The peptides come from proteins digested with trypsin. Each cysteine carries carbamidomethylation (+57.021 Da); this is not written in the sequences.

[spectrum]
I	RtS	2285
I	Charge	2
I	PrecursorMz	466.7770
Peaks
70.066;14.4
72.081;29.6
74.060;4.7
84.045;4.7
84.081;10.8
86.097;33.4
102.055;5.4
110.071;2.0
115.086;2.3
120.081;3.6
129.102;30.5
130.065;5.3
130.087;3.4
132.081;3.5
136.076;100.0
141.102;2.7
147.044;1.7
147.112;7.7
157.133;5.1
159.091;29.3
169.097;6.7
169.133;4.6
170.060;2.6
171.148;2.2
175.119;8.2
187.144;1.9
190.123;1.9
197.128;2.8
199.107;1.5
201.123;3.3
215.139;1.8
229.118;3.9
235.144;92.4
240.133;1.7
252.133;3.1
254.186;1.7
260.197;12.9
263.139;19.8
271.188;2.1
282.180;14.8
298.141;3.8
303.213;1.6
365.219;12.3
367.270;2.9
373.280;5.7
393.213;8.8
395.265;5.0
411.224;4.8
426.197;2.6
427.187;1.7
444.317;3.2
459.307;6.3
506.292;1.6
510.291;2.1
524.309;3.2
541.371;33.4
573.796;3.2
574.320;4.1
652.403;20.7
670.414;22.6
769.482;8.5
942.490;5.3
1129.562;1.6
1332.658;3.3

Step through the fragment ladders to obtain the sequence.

From precursor m/z 466.7770 and charge 2+, the neutral mass comes to 931.539 Da.

We read the y series from the C-terminus, starting from water plus a proton (19.018):
y1 147.112: +128.094 = K
y2 260.197: +113.085 = L/I
y3 373.280: +113.083 = L/I
y4 444.317: +71.037 = A
y5 541.371: +97.054 = P
y6 670.414: +129.043 = E
y7 769.482: +99.068 = V
Subtract the last y ion from the whole peptide (MH+): 163.06 = Y

The peptide YVEPAILK is the match, with a theoretical mass of 931.538 Da. Note that the steps do not separate L from I.

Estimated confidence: 99%
Fragment ions:
- 147.112: y1
- 260.197: y2
- 373.280: y3
- 444.317: y4
- 541.371: y5
- 271.188: y5++
- 670.414: y6
- 769.482: y7
- 263.139: b2
- 129.102: y1-H2O
- 130.087: y1-NH3
- 652.403: y6-H2O
- 235.144: a2
- 141.102: internal PA-CO
- 169.097: internal PA
- 201.123: internal VE-CO
- 229.118: internal VE
- 282.180: internal PAI
- 298.141: internal EPA
- 395.265: internal PAIL
- 411.224: internal EPAI
- 70.066: imm P
- 72.081: imm V
- 84.045: imm E-H2O
- 84.081: imm K-NH3
- 86.097: imm L/I
- 102.055: imm E
- 136.076: imm Y